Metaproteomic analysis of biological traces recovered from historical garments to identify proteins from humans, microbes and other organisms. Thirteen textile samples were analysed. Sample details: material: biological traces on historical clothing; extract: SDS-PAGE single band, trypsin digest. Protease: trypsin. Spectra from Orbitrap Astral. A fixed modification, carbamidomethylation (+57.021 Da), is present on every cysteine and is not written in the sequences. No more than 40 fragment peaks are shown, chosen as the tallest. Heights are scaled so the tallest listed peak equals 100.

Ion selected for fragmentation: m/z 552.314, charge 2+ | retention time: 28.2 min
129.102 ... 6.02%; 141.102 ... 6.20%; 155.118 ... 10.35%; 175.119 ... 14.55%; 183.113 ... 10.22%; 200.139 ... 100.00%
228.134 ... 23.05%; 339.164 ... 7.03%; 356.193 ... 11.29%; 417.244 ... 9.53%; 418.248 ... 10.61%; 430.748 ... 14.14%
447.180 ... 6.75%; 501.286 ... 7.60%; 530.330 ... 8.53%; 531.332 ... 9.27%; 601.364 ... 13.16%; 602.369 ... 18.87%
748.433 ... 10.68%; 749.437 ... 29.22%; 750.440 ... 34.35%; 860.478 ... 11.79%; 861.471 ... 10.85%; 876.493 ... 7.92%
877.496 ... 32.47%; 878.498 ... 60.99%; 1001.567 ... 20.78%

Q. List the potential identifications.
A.
  NIQFAILER: 99%

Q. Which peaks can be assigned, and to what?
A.
ion	m/z
y1 +R	175.119
y3 +LE	417.244
y4 +I	530.330
y5 +A	601.364
y6 +F	748.433
y7 +Q	876.493
b2 +NI	228.134
b3 +Q	356.193
b3-NH3	339.164
a2	200.139

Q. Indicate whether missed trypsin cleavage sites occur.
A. None were missed.

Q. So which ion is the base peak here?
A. m/z 200.139: a2, the first 2 residues (NI), charge 1+, minus CO.

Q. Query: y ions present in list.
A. y1, y3, y4, y5, y6 and y7.